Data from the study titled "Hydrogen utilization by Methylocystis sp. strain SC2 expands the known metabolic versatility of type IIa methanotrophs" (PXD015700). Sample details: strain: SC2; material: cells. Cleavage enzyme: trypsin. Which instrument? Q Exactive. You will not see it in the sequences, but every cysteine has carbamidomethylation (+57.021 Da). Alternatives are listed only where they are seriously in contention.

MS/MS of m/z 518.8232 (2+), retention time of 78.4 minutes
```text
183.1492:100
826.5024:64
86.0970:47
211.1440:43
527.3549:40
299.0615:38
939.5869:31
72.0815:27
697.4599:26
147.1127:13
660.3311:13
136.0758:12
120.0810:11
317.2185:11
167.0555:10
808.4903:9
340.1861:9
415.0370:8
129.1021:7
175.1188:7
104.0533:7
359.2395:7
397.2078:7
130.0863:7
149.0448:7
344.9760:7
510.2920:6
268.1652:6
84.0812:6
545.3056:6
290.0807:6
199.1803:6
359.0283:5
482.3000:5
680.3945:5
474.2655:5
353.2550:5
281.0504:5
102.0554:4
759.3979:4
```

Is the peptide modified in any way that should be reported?
None to report.

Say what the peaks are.
  84.0812 imm K-NH3
  86.0970 imm L/I
  102.0554 imm E
  129.1021 y1-H2O
  130.0863 y1-NH3
  147.1127 y1
  183.1492 a2
  211.1440 b2
  268.1652 internal-GLP
  317.2185 y3
  340.1861 b3
  397.2078 b4
  482.3000 a5
  510.2920 b5
  527.3549 y5
  697.4599 y7
  808.4903 y8-H2O
  826.5024 y8
  939.5869 y9

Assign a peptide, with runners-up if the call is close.
1) PLEGLPLGIK	firm